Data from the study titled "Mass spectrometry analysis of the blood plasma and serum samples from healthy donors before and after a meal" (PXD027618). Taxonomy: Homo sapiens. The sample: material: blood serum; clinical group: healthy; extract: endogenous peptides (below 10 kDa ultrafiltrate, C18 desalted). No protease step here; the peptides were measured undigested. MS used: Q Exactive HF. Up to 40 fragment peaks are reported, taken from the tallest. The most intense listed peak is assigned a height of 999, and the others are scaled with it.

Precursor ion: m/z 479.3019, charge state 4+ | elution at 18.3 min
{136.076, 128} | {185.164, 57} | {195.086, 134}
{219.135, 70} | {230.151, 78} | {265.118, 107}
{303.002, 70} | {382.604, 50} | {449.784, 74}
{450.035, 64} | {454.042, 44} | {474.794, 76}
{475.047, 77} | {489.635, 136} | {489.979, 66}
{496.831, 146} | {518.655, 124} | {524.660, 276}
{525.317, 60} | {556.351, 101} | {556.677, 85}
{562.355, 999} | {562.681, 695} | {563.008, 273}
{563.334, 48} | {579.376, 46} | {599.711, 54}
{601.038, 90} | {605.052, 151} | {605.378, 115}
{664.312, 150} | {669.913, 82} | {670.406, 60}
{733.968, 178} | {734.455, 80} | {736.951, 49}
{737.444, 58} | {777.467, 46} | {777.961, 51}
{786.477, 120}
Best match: TKIVSVERREKIKKSL (fairly confident)
Mods: none; Elemental formula: C84H156N26O24; Precursor error: -0.0 ppm; Matched intensity: 37%; Bonds covered: 6 of 15; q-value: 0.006; Species: Homo sapiens; Measured neutral mass: 1913.178 Da
Ion assignments: 219.135 = y2+, 579.376 = y9++, 736.951 = y12++, 786.477 = y13++, 524.660 = y13+++, 562.355 = y14+++, 605.052 = y15+++, 454.042 = y15++++, 230.151 = b2+, 474.794 = prec-H2O++++, 475.047 = prec-NH3++++